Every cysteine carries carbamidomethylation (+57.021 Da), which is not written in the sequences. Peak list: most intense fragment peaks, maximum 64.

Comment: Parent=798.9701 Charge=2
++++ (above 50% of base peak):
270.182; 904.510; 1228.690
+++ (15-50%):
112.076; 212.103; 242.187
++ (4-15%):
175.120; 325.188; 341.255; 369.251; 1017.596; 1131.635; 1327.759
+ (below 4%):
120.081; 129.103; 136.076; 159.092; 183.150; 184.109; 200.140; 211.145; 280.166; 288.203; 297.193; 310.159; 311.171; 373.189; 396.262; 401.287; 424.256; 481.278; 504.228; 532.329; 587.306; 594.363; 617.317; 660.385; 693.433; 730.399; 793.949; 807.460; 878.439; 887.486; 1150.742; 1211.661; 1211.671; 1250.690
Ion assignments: y1 = 175.120 | y2 = 288.203 | y3 = 401.287 | y4 = 532.329 | y5 = 660.385 | y6 = 807.460 | y7 = 904.510 | y8 = 1017.596 | y9 = 1131.635 | y10 = 1228.690 | y11 = 1327.759 | b2 = 270.182 | b3 = 369.251 | b6 = 693.433 | y7-NH3 = 887.486 | y10-NH3 = 1211.661 | a1 = 129.103 | a2 = 242.187 | a3 = 341.255 | internal-IP-CO = 183.150 | internal-PN-CO = 184.109 | internal-IP = 211.145 | internal-PN = 212.103 | internal-VPN = 311.171 | internal-PNI = 325.188 | internal-PFQ = 373.189 | internal-LVPN = 424.256 | internal-PFQM = 504.228 | internal-PFQML = 617.317 | internal-PFQMLL = 730.399 | immonium F = 120.081
Best match: K[+27.9949]LVPNIPFQMLLR, probability 0.60; [+27.9949]-KLVPNIPFQMLLR, probability 0.25
Protein's organism: Sordaria macrospora
Neutral mass: 1595.926 Da

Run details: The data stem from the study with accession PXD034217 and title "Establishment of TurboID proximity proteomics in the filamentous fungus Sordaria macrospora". The sample originates from Sordaria macrospora. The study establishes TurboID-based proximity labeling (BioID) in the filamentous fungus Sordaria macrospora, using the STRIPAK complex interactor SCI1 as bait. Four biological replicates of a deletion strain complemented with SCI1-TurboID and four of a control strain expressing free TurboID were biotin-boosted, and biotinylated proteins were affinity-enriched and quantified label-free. Conditions of this sample: material: mycelium; medium: Sordaria Westergaard's medium with 50 nM biotin and 40 mg/L arginine; time: 4 days growth; treatment: biotin boost 10 µM, 30 min; extract: biotin affinity purification (Strep-Tactin). Proteins were cut into peptides with trypsin. Measurements were performed with Q Exactive HF as the instrument. Note that fragments of known charge are reported as if singly charged.